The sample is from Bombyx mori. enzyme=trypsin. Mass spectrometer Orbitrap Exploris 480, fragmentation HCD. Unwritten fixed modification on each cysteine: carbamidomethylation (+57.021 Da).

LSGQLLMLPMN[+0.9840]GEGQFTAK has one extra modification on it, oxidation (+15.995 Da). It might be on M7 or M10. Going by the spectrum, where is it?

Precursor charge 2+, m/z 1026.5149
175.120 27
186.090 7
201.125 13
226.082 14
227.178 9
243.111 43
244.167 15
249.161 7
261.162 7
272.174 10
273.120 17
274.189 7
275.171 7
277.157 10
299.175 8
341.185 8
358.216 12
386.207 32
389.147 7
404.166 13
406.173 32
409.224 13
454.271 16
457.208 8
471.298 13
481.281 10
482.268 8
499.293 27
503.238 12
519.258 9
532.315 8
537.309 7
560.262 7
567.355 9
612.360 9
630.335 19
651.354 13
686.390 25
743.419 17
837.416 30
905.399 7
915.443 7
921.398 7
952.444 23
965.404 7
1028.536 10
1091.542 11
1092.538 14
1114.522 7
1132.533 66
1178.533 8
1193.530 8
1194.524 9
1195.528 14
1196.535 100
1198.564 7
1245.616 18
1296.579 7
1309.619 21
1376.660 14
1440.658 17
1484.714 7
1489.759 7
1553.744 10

Fits M10, not M7: b7 at 743.419, y11 at 1196.535 and y12 at 1309.619. The modification is on M10: LSGQLLMLPM[+15.9949]N[+0.9840]GEGQFTAK.

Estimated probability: 85%
Close rivals: LSGQLLMLP[+15.9949]MN[+0.9840]GEGQFTAK | 10%
Annotation (first sequence): y11 1196.54; y11-64 1132.53; b4 386.21; y8 837.42; b5 499.29; y9 952.44; y12 1309.62; y12-64 1245.62; int SGQ 273.12; b7 743.42; y13 1440.66; y13-64 1376.66; b2 201.13; a5 471.30; y6 651.35; int LLM 358.22; b5-18 481.28; y14 1553.74; b5-17 482.27; int GQL 299.18; y11-18 1178.53